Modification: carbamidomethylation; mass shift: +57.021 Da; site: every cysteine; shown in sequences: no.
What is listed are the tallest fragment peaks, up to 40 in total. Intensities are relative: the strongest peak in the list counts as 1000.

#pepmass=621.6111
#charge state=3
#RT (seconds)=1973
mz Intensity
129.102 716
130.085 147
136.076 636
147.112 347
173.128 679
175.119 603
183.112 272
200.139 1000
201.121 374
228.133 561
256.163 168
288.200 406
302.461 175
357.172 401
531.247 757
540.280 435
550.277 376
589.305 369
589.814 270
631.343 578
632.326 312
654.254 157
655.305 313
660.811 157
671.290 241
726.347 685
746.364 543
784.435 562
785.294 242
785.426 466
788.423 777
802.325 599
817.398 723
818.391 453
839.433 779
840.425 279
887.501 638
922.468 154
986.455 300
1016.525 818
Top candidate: NGSFHQMPM(ox)ADAEGNIK 0.90
PTMs: oxidation on M9; Molecular formula: C77H119N23O27S2; Mass error: +1.5 ppm; Intensity explained: 27%; Cleavages seen: 6 of 16; Precursor neutral mass: 1861.811 Da; Stretches of unproven order: N1-Q6, P8-M9, A12-I16
Assignments:
- 531.247: y10++
- 817.398: y8+
- 129.102: y1-H2O+
- 802.325: b7+
- 631.343: y6+
- 746.364: y7+
- 147.112: y1+
- 785.294: b7-NH3+
- 671.290: b6+
- 654.254: b6-NH3+
- 130.085: y1-NH3+

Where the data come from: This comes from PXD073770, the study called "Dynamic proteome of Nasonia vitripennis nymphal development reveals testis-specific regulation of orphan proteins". The sample material stems from Nasonia vitripennis. Enzyme: trypsin. For these measurements the instrument was Q Exactive HF.